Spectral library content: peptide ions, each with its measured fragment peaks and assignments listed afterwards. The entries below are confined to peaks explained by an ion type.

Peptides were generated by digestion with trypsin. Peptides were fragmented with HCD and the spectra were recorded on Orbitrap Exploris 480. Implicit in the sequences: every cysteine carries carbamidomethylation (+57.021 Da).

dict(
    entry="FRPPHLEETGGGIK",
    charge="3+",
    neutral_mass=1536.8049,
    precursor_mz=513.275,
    peakList={1278.627: (1303, "b12"), 903.474: (2979, "y9"), 772.382: (1072, "y8-H2O"), 661.349: (3229, "y7"), 639.812: (2485, "b12^2"), 635.341: (6892, "b5"), 617.820: (1370, "y12^2"), 532.306: (1458, "y6"), 503.759: (1258, "b8^2"), 439.237: (1958, "b7^2"), 431.259: (1011, "y5"), 374.714: (1848, "b6^2"), 318.174: (5413, "b5^2"), 304.176: (9047, "b2"), 287.149: (2299, "b2-NH3"), 147.112: (6196, "y1"), 130.086: (3333, "y1-NH3"), 129.102: (5119, "y1-H2O"), 120.081: (2814, "imm(F)"), 110.071: (9999, "imm(H)"), 102.055: (1689, "imm(E)")}
)
Confidence in the match: 0.99

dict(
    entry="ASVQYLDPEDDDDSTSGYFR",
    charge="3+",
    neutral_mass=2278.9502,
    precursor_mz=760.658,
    peakList={1277.490: (3843, "y11"), 1162.467: (2346, "y10"), 1047.433: (2766, "y9"), 932.406: (3982, "y8"), 817.383: (6505, "y7"), 777.372: (3195, "b7"), 752.292: (5072, "y13^2"), 730.352: (6198, "y6"), 687.209: (3488, "int. PEDDDD"), 662.351: (1672, "b6"), 644.343: (1613, "b6-H2O"), 629.303: (9999, "y5"), 572.182: (2223, "int. PEDDD"), 549.266: (2851, "b5"), 542.272: (6770, "y4"), 520.238: (1418, "int. QYLD"), 457.155: (2986, "int. DPED"), 386.204: (2792, "b4"), 342.130: (3171, "int. DPE"), 322.186: (2473, "y2"), 240.134: (4481, "b3-H2O"), 175.119: (3397, "y1"), 159.076: (1545, "b2"), 136.076: (2897, "imm(Y)"), 120.081: (5391, "imm(F)"), 102.055: (1590, "imm(E)"), 101.071: (1757, "imm(Q)")}
)
Confidence in the match: 0.99

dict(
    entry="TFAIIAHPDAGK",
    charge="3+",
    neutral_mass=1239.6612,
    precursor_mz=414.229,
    peakList={808.431: (2373, "y8"), 695.346: (2739, "y7"), 624.312: (1188, "y6"), 599.359: (3088, "b6-H2O"), 496.779: (1030, "y10^2"), 487.251: (3125, "y5"), 461.263: (551, "y9^2"), 404.719: (950, "y8^2"), 298.212: (803, "int. AII"), 275.171: (1164, "y3"), 249.123: (1526, "b2"), 221.128: (9999, "a2"), 147.113: (1127, "y1"), 130.086: (611, "y1-NH3"), 129.102: (1804, "y1-H2O"), 120.081: (4807, "imm(F)"), 110.071: (1698, "imm(H)")}
)
Confidence in the match: 0.99

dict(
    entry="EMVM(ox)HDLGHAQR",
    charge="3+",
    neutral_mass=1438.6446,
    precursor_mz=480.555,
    peakList={796.405: (1660, "y7"), 568.299: (3377, "y5"), 540.755: (1456, "y9^2"), 467.235: (3181, "y8^2"), 374.214: (3696, "y3"), 256.140: (1949, "y4^2"), 233.095: (2195, "a2"), 175.119: (9999, "y1"), 110.071: (6362, "imm(H)"), 104.053: (7079, "imm(M)"), 102.055: (6671, "a1"), 101.071: (1611, "imm(Q)")}
)
Confidence in the match: 0.95